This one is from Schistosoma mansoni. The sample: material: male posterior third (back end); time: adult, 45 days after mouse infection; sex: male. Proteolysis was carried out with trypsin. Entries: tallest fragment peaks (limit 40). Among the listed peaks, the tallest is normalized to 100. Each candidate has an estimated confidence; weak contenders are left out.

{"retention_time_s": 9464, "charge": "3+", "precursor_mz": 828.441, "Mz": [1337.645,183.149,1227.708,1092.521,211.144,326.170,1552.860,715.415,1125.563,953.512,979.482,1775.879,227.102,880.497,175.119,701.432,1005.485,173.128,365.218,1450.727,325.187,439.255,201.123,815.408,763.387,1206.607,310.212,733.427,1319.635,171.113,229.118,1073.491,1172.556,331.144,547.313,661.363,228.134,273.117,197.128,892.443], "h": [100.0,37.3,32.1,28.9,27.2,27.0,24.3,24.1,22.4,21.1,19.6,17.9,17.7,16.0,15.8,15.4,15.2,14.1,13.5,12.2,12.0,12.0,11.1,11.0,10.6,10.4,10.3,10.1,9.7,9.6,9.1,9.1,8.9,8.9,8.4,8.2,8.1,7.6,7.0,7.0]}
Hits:
1. GLVPIVEPEVLPDGDHDLLTAQR 90%
PTMs: none
Molecular formula: C110H179N29O36
Share of listed intensity explained: 40%
Peptide ends: one end was not made by the enzyme
Order not shown by the fragments: G1-L2, V3-E7, P8-V10, P12-D13, G14-D15, H16-D17, L18-Q22
Explained peaks:
* 171.113 = b2
* 175.119 = y1
* 310.212 = int(LVP)
* 326.170 = int(VEP)
* 439.255 = int(PIVE)
* 701.432 = y6
* 953.512 = y8
* 1125.563 = y10
* 1319.635 = y12-H2O
* 1337.645 = y12
* 1450.727 = y13
* 1775.879 = y16